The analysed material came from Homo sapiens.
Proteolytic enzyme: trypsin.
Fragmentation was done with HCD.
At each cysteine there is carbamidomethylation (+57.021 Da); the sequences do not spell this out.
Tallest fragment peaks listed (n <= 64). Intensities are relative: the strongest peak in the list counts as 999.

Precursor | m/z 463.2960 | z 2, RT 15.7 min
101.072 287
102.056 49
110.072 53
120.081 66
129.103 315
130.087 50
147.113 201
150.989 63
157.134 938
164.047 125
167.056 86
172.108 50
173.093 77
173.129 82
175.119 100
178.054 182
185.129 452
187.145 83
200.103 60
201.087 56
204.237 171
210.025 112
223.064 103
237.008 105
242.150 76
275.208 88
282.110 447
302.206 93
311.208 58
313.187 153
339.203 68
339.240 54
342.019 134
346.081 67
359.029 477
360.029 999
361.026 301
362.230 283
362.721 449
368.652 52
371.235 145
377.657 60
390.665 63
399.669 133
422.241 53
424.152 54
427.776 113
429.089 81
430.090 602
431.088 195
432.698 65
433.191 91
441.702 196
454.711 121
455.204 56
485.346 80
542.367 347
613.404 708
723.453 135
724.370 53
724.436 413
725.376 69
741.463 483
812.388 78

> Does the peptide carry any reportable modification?
None.

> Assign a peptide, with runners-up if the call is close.
* ALQAGPLKK | near certain, 99%

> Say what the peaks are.
imm(Q) = 101.072, y1-H2O = 129.103, y1-NH3 = 130.087, y1 = 147.113, a2 = 157.134, b2 = 185.129, y2 = 275.208, b3 = 313.187, internal AGPL = 339.203, internal PLK = 339.240, y7-NH3++ = 362.721, y7++ = 371.235, y8++ = 427.776, y4 = 485.346, y5 = 542.367, y6 = 613.404, y7-NH3 = 724.436, y7 = 741.463

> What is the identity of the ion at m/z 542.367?
m/z 542.367, ion y5, the last 5 residues (GPLKK), charge 1+.

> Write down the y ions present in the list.
y1, y2, y4, y5, y6, y7 and y8.